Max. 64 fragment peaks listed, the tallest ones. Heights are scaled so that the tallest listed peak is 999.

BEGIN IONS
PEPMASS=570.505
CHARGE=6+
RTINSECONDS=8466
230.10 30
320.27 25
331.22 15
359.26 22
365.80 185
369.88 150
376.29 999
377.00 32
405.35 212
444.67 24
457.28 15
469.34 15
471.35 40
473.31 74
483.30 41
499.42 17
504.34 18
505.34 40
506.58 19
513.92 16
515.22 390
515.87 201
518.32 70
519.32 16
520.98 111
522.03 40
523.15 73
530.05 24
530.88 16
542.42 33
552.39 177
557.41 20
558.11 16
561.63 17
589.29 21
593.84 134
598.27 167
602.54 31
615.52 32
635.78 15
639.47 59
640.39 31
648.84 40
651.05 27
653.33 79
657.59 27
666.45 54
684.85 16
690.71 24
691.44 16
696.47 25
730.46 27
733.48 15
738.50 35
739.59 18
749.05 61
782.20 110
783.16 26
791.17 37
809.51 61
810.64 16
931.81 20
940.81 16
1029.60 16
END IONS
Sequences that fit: {"(+229.16)-APAVAVAPTPVQPPIIVAPVATVPAMPQEK(+229.16)": 0.90}
Molecular formula: C153[13C]8H267N35[15N]2O41S; Share of listed intensity explained: 52%; Backbone bonds with an ion: 9 of 29; From protein: Ribosome-binding protein 1 (RRBP1, Q9P2E9); Position in protein: 102-131; Organism: Homo sapiens; Observed mass: 3416.986 Da
Peaks accounted for: 376.29 y1; 505.34 y2; 730.46 y4; 365.80 y4++; 515.22 y7++; 651.05 y10++; 749.05 y12++; 639.47 b5; 738.50 b6; 369.88 b6++; 809.51 b7; 405.35 b7++; 359.26 y1-NH3; 640.39 b5 13C; 739.59 b6 13C; 810.64 b7 13C

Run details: Organism of origin: Homo sapiens. Recorded for this sample: fraction: 18. The peptides result from digestion with trypsin. Fragmentation was carried out by CID, with Orbitrap Fusion Lumos as the instrument. Low-resolution MS/MS; allow 0.5 m/z on fragment masses.